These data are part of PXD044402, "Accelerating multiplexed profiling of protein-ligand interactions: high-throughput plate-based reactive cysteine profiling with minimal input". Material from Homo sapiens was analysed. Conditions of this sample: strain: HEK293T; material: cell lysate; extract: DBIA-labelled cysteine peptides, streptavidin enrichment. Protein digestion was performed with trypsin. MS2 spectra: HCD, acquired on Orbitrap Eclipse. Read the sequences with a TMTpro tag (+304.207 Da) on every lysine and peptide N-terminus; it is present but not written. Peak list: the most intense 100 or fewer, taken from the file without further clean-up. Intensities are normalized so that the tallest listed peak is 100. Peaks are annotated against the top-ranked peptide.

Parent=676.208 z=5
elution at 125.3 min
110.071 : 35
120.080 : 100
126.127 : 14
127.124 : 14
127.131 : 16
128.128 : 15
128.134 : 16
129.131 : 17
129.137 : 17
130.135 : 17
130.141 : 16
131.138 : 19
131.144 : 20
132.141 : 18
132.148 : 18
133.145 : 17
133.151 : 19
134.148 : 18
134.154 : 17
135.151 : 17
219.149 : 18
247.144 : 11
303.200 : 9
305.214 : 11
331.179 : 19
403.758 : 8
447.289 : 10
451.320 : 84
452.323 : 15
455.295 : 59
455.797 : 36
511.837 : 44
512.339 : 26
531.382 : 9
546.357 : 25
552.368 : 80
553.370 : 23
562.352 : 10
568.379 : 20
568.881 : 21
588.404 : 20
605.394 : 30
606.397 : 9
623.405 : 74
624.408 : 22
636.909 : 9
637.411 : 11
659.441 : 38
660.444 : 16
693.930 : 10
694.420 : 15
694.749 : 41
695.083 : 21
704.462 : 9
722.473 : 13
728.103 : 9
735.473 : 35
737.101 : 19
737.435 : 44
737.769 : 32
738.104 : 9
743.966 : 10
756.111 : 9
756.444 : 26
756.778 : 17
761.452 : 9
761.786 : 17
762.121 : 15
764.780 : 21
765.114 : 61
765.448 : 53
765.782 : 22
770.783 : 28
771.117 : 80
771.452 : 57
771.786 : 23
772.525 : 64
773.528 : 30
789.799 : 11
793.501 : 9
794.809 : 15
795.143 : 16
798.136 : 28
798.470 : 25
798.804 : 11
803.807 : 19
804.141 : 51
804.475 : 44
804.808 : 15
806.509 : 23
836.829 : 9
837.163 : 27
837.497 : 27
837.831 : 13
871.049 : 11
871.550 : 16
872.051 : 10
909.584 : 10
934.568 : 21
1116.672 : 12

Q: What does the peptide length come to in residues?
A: Number of residues: 25.

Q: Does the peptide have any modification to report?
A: No, nothing to report.

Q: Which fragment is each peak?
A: 451.320 (y1+), 552.368 (y2+), 623.405 (y3+), 722.473 (y4+), 447.289 (b2+), 546.357 (b3+), 659.441 (b4+), 772.525 (b5+), 909.584 (b6+), 455.295 (b6++), 511.837 (b7++), 568.379 (b8++), 636.909 (b9++), 693.930 (b10++), 871.049 (b13++), 694.420 (b16+++), 737.101 (b17+++), 770.783 (b18+++), 803.807 (b19+++), 836.829 (b20+++), 605.394 (y3-H2O+), 303.200 (y3-H2O++), 704.462 (y4-H2O+), 219.149 (internal VF-CO), 247.144 (internal VF), 110.071 (Imm-H), 120.080 (Imm-F), 305.214 (whole tag), 126.127 (reporter), 127.124 (reporter), 127.131 (reporter), 128.128 (reporter), 128.134 (reporter), 129.131 (reporter), 129.137 (reporter), 130.135 (reporter), 130.141 (reporter), 131.138 (reporter), 131.144 (reporter), 132.141 (reporter), 132.148 (reporter), 133.145 (reporter), 133.151 (reporter), 134.148 (reporter), 134.154 (reporter), 135.151 (reporter), 452.323 (y1+ 13C), 455.797 (b6++ 13C), 512.339 (b7++ 13C), 553.370 (y2+ 13C), 568.881 (b8++ 13C), 606.397 (y3-H2O+ 13C), 624.408 (y3+ 13C), 637.411 (b9++ 13C), 660.444 (b4+ 13C), 737.435 (b17+++ 13C), 737.769 (b17+++ 13C2), 738.104 (b17+++ 13C3), 773.528 (b5+ 13C), 804.141 (b19+++ 13C), 804.475 (b19+++ 13C2), 804.808 (b19+++ 13C3), 871.550 (b13++ 13C), 872.051 (b13++ 13C2)

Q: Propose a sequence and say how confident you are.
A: AAVLLHLLHNVVRPQDQTVVFVATK, almost certain

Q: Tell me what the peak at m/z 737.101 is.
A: It is b17+++ at m/z 737.101: the first 17 residues (AAVLLHLLHNVVRPQDQ), charge 3+.

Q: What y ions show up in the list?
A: y1, y2, y3 and y4.

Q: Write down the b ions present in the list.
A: b2, b3, b4, b5, b6, b7, b8, b9, b10, b13, b16, b17, b18, b19 and b20.

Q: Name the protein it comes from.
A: ATP-dependent RNA helicase DDX54 (DDX54, Q8TDD1), residues 324 to 348.